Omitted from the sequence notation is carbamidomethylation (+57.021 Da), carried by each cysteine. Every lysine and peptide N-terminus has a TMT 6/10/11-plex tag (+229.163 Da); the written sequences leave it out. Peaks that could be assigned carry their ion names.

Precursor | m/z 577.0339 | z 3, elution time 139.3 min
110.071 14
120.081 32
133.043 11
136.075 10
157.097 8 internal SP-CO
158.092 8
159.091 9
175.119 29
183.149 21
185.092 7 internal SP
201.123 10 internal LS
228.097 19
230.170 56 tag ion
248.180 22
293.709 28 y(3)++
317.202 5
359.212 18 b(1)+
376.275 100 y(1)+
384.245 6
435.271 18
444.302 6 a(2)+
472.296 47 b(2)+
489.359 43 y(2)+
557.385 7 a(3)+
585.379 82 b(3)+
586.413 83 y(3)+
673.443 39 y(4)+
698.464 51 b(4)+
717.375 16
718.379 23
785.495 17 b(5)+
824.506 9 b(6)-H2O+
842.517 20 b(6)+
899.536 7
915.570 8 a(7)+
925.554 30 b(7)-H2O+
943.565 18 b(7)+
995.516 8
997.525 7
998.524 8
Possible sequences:
1) ELILSGTLSPIK (99%)
Formula: C74[13C]8H143N15[15N]2O22; Calculated monoisotopic mass: 1728.0803 Da; Explained intensity: 71%; Cleavages seen: 11 of 11; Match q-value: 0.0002; Source protein: Protein prenyltransferase alpha subunit repeat containing 1 (Ptar1, A0A494B9V8); Residues: 110-121; Order not fixed by the main ion series: none

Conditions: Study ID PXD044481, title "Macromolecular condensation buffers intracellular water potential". The biological material was derived from Mus musculus. The sample: material: primary lung fibroblasts; tmt channels: control, hypoosmotic, hyperosmotic, low temperature, high temperature (duplicates) mixed in one run. The digestion used trypsin. Tandem mass spectra were obtained on Q Exactive by means of HCD fragmentation.